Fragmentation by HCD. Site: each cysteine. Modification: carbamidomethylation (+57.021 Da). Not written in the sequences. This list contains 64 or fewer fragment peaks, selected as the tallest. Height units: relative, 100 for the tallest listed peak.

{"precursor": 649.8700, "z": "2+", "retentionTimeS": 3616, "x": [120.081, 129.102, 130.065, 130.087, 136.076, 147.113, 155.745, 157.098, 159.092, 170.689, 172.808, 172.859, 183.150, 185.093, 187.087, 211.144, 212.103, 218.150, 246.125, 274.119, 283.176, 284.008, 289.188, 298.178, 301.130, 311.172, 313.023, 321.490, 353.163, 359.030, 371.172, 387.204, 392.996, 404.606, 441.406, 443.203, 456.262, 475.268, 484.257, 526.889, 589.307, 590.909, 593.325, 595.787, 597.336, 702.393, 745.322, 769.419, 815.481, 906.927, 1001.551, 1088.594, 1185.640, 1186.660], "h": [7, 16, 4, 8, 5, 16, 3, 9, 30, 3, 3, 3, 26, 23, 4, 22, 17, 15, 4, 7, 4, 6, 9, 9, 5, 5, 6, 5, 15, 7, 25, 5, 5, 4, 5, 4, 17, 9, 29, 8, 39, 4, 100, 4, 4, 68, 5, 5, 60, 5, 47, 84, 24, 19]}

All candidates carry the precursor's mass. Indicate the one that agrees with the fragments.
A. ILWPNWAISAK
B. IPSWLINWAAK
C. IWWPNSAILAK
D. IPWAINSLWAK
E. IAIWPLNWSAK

Selected: B, IPSWLINWAAK.

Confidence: high
Ions assigned: y1 147.11, y2 218.15, y3 289.19, y4 475.27, y5 589.31, y6 702.39, y7 815.48, y8 1001.55, y9 1088.59, y10 1185.64, y10 2+ 593.33, b2 211.14, b3 298.18, b4 484.26, b5 597.34, y1-H2O 129.10, y1-NH3 130.09, a2 183.15, a4 456.26, int(PS-CO) 157.10, int(PS) 185.09, int(SW-CO) 246.13, int(SW) 274.12, int(NW) 301.13, int(PSW-H2O) 353.16, int(PSW) 371.17, int(SWL) 387.20, int(NWAA) 443.20, imm W 159.09